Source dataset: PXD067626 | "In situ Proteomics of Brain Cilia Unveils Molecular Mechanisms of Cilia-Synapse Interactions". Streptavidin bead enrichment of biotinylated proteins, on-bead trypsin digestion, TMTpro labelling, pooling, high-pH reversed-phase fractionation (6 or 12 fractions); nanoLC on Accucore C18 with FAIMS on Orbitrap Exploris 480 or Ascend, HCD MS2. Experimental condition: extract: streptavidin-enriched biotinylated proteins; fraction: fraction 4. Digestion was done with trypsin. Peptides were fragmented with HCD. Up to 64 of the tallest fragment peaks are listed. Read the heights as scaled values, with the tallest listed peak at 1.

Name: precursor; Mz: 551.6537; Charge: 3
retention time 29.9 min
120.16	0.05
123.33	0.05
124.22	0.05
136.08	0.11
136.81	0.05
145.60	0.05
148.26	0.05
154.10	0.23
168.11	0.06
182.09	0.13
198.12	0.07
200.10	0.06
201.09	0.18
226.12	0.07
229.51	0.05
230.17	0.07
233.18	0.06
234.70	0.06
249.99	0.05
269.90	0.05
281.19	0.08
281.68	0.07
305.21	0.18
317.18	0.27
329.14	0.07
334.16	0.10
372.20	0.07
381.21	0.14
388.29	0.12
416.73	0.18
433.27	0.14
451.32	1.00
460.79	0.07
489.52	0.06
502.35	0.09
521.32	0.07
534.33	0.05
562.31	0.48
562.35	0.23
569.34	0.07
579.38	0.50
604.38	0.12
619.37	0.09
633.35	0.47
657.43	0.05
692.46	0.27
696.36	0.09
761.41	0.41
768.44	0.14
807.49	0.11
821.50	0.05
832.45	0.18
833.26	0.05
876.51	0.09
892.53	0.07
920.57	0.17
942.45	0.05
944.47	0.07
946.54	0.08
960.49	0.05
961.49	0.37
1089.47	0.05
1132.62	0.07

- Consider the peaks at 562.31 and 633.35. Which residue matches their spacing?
  Delta = 71.04; match: alanine (A) (residue mass 71.04).

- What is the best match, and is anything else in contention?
  [TMTpro]-QEAQAELQK[TMTpro]
ID confidence: confident

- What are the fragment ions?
  451.32 y(1), 579.38 y(2), 692.46 y(3), 821.50 y(4), 892.53 y(5), 433.27 b(1), 562.31 b(2), 633.35 b(3), 761.41 b(4), 832.45 b(5), 961.49 b(6), 562.35 y(2)-NH3, 281.68 y(2)-NH3^2, 944.47 b(6)-NH3, 534.33 a(2), 200.10 internal AQ, 201.09 internal EA, 329.14 internal EAQ, 305.21 whole tag

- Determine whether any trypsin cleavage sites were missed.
  Count: 0.